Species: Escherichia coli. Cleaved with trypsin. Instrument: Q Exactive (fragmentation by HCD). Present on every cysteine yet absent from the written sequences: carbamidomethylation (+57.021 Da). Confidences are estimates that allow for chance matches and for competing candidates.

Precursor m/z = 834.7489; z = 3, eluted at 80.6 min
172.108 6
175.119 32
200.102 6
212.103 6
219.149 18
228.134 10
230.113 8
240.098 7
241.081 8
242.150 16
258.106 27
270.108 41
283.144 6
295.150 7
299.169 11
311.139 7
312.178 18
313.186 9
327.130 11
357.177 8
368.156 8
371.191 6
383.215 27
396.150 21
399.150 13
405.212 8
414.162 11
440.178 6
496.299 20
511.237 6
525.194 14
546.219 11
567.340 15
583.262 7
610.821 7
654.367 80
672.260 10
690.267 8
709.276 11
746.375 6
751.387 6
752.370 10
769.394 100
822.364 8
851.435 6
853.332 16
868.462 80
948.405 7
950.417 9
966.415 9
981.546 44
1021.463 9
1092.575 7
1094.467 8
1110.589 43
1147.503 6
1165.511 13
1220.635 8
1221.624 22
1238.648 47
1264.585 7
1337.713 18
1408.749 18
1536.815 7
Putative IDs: {"SGPGDEFYLQAVQELVDSALAHR": "almost certain"}
Monoisotopic mass: 2501.2187 Da
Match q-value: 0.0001
Species: Escherichia coli
Precursor neutral mass: 2501.225 Da
Order not fixed by the main ion series: S1-D5, E6-F7
Fragment matches:
172.108 6 int. QA-CO
175.119 32 y1
200.102 6 int. QA
212.103 6 int. GPG
219.149 18 ?
228.134 10 int. VQ
230.113 8 int. QE-CO
240.098 7 int. QE-H2O
241.081 8 ?
242.150 16 int. LQ
258.106 27 int. QE
270.108 41 int. PGD
283.144 6 int. FY-CO
295.150 7 y2-NH3
299.169 11 int. QAV
311.139 7 int. FY
312.178 18 y2
313.186 9 int. LQA
327.130 11 int. GPGD
357.177 8 int. VQE
368.156 8 ?
371.191 6 int. QEL
383.215 27 y3
396.150 21 b5-H2O
399.150 13 int. PGDE
405.212 8 int. YLQ
414.162 11 b5
440.178 6 int. EFY
496.299 20 y4
511.237 6 ?
525.194 14 b6-H2O
546.219 11 int. PGDEF
567.340 15 y5
583.262 7 ?
610.821 7 y11-H2O++
654.367 80 y6
672.260 10 b7-H2O
690.267 8 b7
709.276 11 ?
746.375 6 ?
751.387 6 y7-H2O
752.370 10 y7-NH3
769.394 100 y7
822.364 8 ?
851.435 6 y8-NH3
853.332 16 b8
868.462 80 y8
948.405 7 b9-H2O
950.417 9 ?
966.415 9 b9
981.546 44 y9
1021.463 9 ?
1092.575 7 y10-H2O
1094.467 8 b10
1110.589 43 y10
1147.503 6 b11-H2O
1165.511 13 b11
1220.635 8 y11-H2O
1221.624 22 y11-NH3
1238.648 47 y11
1264.585 7 b12
1337.713 18 y12
1408.749 18 y13
1536.815 7 y14